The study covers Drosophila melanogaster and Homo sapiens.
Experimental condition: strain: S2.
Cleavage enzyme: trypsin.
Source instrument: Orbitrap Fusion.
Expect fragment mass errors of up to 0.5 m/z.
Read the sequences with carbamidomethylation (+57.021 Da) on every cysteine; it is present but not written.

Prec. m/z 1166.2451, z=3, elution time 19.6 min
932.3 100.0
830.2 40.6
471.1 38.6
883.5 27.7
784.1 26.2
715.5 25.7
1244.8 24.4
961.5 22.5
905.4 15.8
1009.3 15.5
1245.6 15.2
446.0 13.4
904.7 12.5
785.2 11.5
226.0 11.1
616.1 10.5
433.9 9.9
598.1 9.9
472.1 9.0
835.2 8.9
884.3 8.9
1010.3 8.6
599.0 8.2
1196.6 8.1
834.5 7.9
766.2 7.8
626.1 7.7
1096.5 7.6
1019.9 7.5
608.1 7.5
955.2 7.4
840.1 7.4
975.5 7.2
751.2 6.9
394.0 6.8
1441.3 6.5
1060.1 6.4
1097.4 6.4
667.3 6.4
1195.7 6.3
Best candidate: GLTDNDPAPQPPQESSPPPAAPHVQQQQIPAQR - 0.90
Modifications: none
Elemental formula: C150H234N46O51
Theoretical neutral mass: 3495.7131 Da
Error: +0.1 ppm
Explained intensity: 72%
Bonds covered: 13 of 32
Neutral mass: 3495.713 Da
Ion assignments: y4 (471.1), y4 isotope (472.1), b6-H2O or y10^2 (598.1), b6 (616.1), y12^2 (715.5), y13^2 (751.2), b8-H2O (766.2), b8 (784.1), b8 isotope (785.2), y23^3 (830.2), y15^2 (835.2), y7 (840.1), y16^2 (883.5), y25^3 (905.4), y17^2 (932.3), y18^2 (975.5), b10 (1009.3), b10 isotope (1010.3), y9 (1096.5), y9 isotope (1097.4), y10 (1195.7), y23^2 (1244.8), y27^2 (1441.3)